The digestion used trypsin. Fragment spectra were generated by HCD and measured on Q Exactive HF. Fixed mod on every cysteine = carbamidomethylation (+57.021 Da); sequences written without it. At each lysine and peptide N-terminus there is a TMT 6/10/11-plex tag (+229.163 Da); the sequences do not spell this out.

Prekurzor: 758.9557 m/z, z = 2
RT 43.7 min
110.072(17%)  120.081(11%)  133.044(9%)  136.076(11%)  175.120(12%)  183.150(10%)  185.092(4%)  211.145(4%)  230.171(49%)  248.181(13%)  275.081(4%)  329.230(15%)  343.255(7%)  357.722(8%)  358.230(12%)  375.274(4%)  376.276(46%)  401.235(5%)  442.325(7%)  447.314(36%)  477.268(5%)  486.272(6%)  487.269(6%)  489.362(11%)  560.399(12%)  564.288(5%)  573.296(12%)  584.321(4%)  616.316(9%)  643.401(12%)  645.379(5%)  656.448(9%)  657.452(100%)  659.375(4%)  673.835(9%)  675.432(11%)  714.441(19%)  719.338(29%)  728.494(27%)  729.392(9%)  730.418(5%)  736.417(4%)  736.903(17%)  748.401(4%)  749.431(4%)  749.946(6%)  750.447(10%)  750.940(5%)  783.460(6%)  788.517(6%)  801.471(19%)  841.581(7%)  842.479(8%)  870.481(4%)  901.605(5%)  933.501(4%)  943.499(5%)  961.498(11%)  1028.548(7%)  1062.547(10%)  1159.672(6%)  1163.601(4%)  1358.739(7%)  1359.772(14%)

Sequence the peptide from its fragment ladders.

The 2+ precursor at m/z 758.9557 corresponds to a neutral mass of 1515.897 Da.

Take water plus a proton (19.018) as the start and read the y series from the C-terminus:
y1 376.276: +357.258 = K(+229.16)
y2 489.362: +113.086 = L/I
y? 675.432: +186.070 = a gap that may be W, or A + D, or E + G (this step gives no order)
y? 788.517: +113.085 = L/I
y? 901.605: +113.088 = L/I
y? 1159.672: +258.067 = possibly E + E
Gap between the last y ion and the whole peptide (MH+): 357.23 = Q with the terminal +229.16

b-ion series, N-terminus onward, starting at 1.007 (a proton):
b1 358.230: +357.223 = Q with the terminal +229.16
b2 487.269: +129.039 = E
b3 616.316: +129.047 = E
b4 729.392: +113.076 = L/I
b5 842.479: +113.087 = L/I
b? 1028.548: +186.069 = a gap that may be W, or A + D, or E + G (this step gives no order)
From the last b ion to the whole peptide (MH+, less water): 470.35 = a gap that may be K(+229.16) + L/I (this step gives no order)

What the steps support is QEELL[186.069]LK; they leave the rest open. Read L as L or I.

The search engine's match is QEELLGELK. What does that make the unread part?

186.069 Da is GE, whose residues add up to 186.064.
Total: 1515.891 Da calculated, 1515.897 Da from the precursor.

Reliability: secure, 99%
Fragment matches: 230.17 (whole tag); 358.23 (b_1); 376.28 (y_1); 487.27 (b_2); 489.36 (y_2); 616.32 (b_3); 675.43 (y_4); 729.39 (b_4); 749.95 (precursor-H2O 2+); 750.45 (precursor-NH3 2+); 788.52 (y_5); 842.48 (b_5); 901.61 (y_6); 1028.55 (b_7); 1159.67 (y_8)